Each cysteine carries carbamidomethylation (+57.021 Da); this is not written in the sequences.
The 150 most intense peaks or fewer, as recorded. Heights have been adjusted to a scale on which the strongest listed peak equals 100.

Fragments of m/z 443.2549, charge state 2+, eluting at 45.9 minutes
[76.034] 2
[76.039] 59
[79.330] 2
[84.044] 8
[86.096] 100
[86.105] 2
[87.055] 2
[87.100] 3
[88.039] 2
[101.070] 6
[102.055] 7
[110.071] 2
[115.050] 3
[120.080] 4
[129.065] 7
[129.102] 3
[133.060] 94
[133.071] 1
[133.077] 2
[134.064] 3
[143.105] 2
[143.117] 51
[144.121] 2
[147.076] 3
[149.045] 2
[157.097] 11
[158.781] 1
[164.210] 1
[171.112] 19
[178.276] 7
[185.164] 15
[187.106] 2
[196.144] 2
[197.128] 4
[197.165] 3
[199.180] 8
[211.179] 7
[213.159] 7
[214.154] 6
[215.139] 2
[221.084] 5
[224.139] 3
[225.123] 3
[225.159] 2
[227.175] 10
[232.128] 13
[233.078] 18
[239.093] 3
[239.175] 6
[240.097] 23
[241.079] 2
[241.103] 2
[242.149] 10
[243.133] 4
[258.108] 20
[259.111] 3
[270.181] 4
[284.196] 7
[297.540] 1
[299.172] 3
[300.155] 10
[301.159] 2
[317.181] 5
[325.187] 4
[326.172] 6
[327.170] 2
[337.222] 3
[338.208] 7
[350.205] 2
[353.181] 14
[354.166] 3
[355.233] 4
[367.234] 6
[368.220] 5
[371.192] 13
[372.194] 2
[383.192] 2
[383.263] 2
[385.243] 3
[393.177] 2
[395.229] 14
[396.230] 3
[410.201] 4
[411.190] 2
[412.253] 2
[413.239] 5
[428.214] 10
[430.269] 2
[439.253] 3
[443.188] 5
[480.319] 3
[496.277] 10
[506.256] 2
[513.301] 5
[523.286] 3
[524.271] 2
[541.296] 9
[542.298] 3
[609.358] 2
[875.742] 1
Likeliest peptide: GLEQLLVGG 99%
Modifications: none; Precursor mass error: -1.7 ppm; Intensity explained: 73%; Bond coverage: 7 of 8; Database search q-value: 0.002; Measured neutral mass: 884.495 Da; Termini: one end was not made by the enzyme; Order not fixed by the main ion series: G1-L2
Identified fragments: 86.10 imm(L/I) | 133.06 y2 | 76.04 y1 | 143.12 a2 | 240.10 internal EQ-18 | 258.11 internal EQ | 171.11 b2 | 185.16 internal LV-28 | 353.18 internal LEQ-18 | 371.19 internal LEQ | 232.13 y3 | 157.10 internal VG | 227.18 internal LL | 242.15 internal QL | 428.21 b4 | 300.16 b3 | 541.30 b5 | 199.18 internal LL-28 | 84.04 imm(E-18) | 102.06 imm(E) | 213.16 internal LV | 101.07 imm(Q) | 214.15 internal QL-28 | 513.30 a5 | 270.18 internal LVG | 243.13 internal LE | 410.20 b4-18 | 355.23 internal QLL | 129.10 internal VG-28 | 542.30 b5 isotope | 87.10 imm(L/I) isotope | 259.11 internal EQ isotope | 523.29 b5-18 | 134.06 y2 isotope | 225.12 internal LE-18 | 115.05 y2-18 | 215.14 internal LE-28 | 301.16 b3 isotope | 144.12 a2 isotope | 372.19 internal LEQ isotope | 411.19 b4-17 | 241.10 internal EQ-18 isotope | 383.26 internal LLVG | 524.27 b5-17

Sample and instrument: The origin of the sample is Homo sapiens. Sample details: material: conditioned medium; strain: follower subpopulation. Enzyme used for proteolysis: trypsin. MS2 spectra: HCD, acquired on Thermo Orbitrap Fusion Lumos Tribrid.